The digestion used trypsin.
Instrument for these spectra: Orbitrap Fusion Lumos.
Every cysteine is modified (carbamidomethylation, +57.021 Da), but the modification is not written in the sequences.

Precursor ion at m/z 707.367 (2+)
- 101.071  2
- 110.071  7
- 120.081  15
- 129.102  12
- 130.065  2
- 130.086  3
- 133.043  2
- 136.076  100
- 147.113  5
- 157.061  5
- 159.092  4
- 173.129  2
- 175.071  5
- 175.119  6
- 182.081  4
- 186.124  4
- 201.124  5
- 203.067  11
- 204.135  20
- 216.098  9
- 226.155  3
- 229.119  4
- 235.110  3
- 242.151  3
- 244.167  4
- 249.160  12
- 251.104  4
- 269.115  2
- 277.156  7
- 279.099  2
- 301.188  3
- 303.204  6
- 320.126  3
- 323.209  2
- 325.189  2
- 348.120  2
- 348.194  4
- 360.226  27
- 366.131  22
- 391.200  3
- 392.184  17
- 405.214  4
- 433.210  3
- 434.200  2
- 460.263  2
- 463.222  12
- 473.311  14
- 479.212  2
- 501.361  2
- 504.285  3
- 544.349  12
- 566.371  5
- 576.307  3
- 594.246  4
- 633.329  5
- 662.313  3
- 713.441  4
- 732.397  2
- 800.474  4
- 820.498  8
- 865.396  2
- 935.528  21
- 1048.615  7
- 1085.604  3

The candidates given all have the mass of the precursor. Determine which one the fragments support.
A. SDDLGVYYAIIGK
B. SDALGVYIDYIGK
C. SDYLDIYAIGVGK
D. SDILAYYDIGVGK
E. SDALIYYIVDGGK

C = SDYLDIYAIGVGK.

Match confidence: near certain
Peak labels: 136.08: imm Y | 360.23: y4 | 366.13: b3 | 935.53: y9 | 204.14: y2 | 392.18: internal DYL | 473.31: y5 | 249.16: internal YL-CO | 129.10: y1-H2O | 544.35: y6 | 463.22: internal DIYA | 203.07: b2 | 820.50: y8 | 1048.62: y10 | 277.16: internal YL | 303.20: y3 | 201.12: internal LD-CO | 147.11: y1 | 175.07: a2 | 229.12: internal LD | 405.21: internal YAIG | 251.10: internal DY-CO | 186.12: y2-H2O | 594.25: b5 | 348.19: internal IYA | 130.09: y1-NH3 | 242.15: internal AIG | 235.11: internal YA | 479.21: b4 | 279.10: internal DY | 348.12: b3-H2O